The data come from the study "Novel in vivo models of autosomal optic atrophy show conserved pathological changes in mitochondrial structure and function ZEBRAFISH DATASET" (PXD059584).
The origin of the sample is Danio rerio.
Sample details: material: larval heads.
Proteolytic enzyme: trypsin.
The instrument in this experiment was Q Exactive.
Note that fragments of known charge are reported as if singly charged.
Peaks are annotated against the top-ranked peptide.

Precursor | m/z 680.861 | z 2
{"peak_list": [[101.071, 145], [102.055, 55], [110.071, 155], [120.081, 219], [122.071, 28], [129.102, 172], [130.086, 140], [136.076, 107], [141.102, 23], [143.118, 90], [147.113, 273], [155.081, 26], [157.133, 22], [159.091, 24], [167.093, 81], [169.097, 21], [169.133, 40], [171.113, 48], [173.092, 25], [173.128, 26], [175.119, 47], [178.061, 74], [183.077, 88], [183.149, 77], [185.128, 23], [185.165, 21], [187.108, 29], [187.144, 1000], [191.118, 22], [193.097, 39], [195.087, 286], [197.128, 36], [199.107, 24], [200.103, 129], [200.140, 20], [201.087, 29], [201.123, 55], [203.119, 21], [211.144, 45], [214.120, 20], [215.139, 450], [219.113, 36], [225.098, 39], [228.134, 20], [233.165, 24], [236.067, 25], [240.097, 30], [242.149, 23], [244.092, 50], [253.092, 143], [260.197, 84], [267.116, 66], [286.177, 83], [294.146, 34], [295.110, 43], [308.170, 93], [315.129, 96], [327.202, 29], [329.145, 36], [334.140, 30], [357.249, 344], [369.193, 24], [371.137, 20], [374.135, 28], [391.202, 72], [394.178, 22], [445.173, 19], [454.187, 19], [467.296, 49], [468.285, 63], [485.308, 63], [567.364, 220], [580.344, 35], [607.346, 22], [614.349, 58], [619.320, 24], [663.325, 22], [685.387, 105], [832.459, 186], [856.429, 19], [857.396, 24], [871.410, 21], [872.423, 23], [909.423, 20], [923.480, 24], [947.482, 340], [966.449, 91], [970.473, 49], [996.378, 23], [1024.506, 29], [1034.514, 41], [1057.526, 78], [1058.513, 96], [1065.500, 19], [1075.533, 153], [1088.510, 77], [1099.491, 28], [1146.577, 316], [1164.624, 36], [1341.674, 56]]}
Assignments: a2 at 187.144, b2 at 215.139, y3 at 357.249, y8 at 947.482, y10 at 1146.577, y1 at 147.113, Imm-F at 120.081, y7 at 832.459, y1-H2O at 129.102, y9 at 1075.533, Imm-Q at 101.071, y1-NH3 at 130.086, int AQ at 200.103, y6 at 685.387, int AQD at 315.129, y9-NH3 at 1058.513, int AE-H2O at 183.077, y2 at 260.197, b3 at 286.177, y9-H2O at 1057.526, int PI-CO at 183.149, y4 at 485.308, y4-NH3 at 468.285, y5 at 614.349, Imm-E at 102.055, int QD at 244.092, y4-H2O at 467.296, int PI at 211.144, int FA at 219.113, b2-H2O at 197.128, int AEQ at 329.145, int DFA at 334.140, int AE at 201.087, int AE-CO at 173.092, int LA at 185.128, int FA-CO at 191.118, int LA-CO at 157.133
Match: TLAQDFAEQPIK - 99%
Calculated monoisotopic mass: 1359.7034 Da
Explained intensity: 64%
Backbone bonds with an ion: 10 of 11
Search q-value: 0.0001
Protein match: Hypoxia up-regulated protein 1 (hyou1, Q7ZUW2)
Location: 151-162
Species: Danio rerio